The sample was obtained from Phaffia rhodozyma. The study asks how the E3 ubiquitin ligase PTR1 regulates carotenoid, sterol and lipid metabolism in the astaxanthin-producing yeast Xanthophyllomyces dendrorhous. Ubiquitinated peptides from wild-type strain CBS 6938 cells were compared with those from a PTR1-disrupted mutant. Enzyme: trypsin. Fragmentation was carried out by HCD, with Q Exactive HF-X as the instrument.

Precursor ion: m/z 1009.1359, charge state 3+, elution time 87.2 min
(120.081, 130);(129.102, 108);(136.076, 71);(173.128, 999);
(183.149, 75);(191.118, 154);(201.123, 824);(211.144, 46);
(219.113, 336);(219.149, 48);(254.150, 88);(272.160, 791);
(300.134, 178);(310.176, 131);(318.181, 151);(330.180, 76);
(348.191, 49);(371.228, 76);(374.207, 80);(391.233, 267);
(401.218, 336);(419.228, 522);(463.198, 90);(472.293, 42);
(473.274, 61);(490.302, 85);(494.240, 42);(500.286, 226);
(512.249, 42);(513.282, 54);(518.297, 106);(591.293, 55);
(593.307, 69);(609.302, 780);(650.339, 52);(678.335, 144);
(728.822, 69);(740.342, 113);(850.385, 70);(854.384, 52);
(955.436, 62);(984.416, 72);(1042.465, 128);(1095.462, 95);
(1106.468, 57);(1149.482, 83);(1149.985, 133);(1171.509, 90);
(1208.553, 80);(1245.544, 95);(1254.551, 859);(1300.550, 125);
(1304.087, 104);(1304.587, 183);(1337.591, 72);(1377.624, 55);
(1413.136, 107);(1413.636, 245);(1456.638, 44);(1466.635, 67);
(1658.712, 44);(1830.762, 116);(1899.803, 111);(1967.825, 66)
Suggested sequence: TVAFVPISGWHGDNMIEESTNMPW(+15.99)YK
P(correct): 80%
Competing matches: TVAFVPISGWHGDNMIEESTNM(+15.99)PWYK [15%]
Fragment matches for the leading candidate:
310.176,y2 +YK
512.249,y3 +W(+15.99)
609.302,y4 +P
740.342,y5 +M
854.384,y6 +N
955.436,y7 +T
1042.465,y8 +S
1171.509,y9 +E
1300.550,y10 +E
1413.636,y11 +I
1658.712,y13 +NM
1830.762,y15 +GD
1967.825,y16 +H
984.416,y16(2+)
1149.482,y19(2+) +SGW
1254.551,y21(2+) +PI
1304.087,y22(2+) +V
1377.624,y23(2+) +F
1413.136,y24(2+) +A
201.123,b2 +TV
272.160,b3 +A
419.228,b4 +F
518.297,b5 +V
129.102,y1-18
494.240,y3-18
591.293,y4-18
1245.544,y21-18(2+)
254.150,b3-18
401.218,b4-18
500.286,b5-18
173.128,a2
391.233,a4
490.302,a5
183.149,internal-PI-28
191.118,internal-AF-28
211.144,internal-PI
219.113,internal-AF
300.134,internal-PW(+15.99)
318.181,internal-VAF
463.198,internal-PW(+15.99)Y
678.335,internal-PISGWH
120.081,imm(F)
136.076,imm(Y)
1149.985,y19(2+) isotope
1304.587,y22(2+) isotope